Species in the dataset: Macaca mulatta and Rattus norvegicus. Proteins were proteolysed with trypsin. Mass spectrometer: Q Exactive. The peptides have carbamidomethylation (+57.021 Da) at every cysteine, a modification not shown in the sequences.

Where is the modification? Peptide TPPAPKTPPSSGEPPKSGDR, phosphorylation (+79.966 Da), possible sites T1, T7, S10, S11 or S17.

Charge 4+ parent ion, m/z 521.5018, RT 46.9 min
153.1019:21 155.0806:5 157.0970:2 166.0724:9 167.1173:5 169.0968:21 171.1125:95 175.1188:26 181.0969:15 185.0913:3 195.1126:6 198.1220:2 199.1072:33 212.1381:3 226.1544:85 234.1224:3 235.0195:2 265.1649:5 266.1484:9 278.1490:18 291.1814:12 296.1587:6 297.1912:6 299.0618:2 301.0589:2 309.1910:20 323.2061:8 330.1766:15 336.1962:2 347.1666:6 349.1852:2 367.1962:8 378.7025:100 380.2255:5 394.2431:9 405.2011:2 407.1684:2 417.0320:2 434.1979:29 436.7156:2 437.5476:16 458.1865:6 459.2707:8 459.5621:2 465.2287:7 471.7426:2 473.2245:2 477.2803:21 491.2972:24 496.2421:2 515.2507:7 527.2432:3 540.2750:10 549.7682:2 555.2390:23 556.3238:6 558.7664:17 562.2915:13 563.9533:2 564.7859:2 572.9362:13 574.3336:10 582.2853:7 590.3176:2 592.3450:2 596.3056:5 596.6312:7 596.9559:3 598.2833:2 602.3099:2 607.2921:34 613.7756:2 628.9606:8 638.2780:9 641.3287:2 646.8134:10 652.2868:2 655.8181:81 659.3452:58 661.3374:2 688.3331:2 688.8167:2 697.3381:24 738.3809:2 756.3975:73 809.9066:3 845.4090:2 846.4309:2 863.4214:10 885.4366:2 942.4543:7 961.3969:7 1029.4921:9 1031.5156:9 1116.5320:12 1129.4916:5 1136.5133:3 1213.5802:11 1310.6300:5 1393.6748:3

Fits T7, not S10: y11(2+) at 558.7664, y12(2+) at 607.2921 and y13(2+) at 655.8181. y11(2+) at 558.7664, y12(2+) at 607.2921 and y13(2+) at 655.8181 can be matched with the modification on T7, but not with it on S11. The ion evidence from b2 at 199.1072, y16(3+) at 572.9362 and y18(3+) at 628.9606 matches a modified T7 and not a modification on T1. Localized to T7: TPPAPKT[Phospho]PPSSGEPPKSGDR.

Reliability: 99%
Peak assignments: y1 at 175.12; y3 at 347.17; y4 at 434.20; y5 at 562.29; y6 at 659.35; y6(2+) at 330.18; y7 at 756.40; y7(2+) at 378.70; y8 at 885.44; y9 at 942.45; y10 at 1029.49; y10(2+) at 515.25; y11 at 1116.53; y11(2+) at 558.77; y12 at 1213.58; y12(2+) at 607.29; y12(3+) at 405.20; y13 at 1310.63; y13(2+) at 655.82; y13(3+) at 437.55; y16(3+) at 572.94; y18(3+) at 628.96; y19(4+) at 496.24; b2 at 199.11; b3 at 296.16; b4 at 367.20; b6 at 592.35; y6-18 at 641.33; y7-18 at 738.38; y12-18(2+) at 598.28; y13-18(2+) at 646.81; y14-98 at 1393.67; y14-98(2+) at 697.34; y16-98(2+) at 809.91; b2-18 at 181.10; b3-18 at 278.15; b4-18 at 349.19; b6-18 at 574.33; a2 at 171.11; internal PS-28 at 157.10; internal PP-28 at 167.12; internal PA at 169.10; internal PS at 185.09; internal PP at 195.11; internal PK at 226.15; internal PPA at 266.15; internal APK at 297.19; internal PPK at 323.21; internal PAPK at 394.24; internal PKT[Phospho] at 407.17; internal PSSGE at 458.19; internal PPAPK at 491.30; internal PPSSGE at 555.24; internal PPKSGD at 582.29